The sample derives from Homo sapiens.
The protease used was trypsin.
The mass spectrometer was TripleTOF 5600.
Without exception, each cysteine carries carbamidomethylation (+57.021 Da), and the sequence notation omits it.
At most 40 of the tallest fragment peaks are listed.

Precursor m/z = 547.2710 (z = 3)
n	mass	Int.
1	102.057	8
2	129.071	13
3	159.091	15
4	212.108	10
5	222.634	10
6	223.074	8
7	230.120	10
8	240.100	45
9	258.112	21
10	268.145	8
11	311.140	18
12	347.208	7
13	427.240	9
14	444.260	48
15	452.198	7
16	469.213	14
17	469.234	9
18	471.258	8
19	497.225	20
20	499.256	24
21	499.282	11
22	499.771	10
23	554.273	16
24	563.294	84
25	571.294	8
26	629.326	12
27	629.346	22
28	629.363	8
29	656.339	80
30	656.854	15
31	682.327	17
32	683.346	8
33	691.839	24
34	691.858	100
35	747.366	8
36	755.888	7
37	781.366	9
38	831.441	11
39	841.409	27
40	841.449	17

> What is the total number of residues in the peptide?
Length: 14 residues.

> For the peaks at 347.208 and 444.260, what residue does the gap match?
Difference 97.052, in line with proline (P) (residue mass 97.053).

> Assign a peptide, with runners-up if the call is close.
EQAWQRPDGQPATR
How sure: 99%
Competing matches: n/a

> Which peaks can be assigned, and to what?
mz,ion
102.057,a1
159.091,immonium W
222.634,y4^2+
230.120,a2
240.100,b2-H2O
258.112,b2
311.140,b3-H2O
347.208,y3
427.240,y4-NH3
444.260,y4
497.225,b4-H2O
563.294,y10^2+
629.346,y6
656.339,y11^2+
683.346,y12-NH3^2+
691.858,y12^2+
747.366,y13-NH3^2+
755.888,y13^2+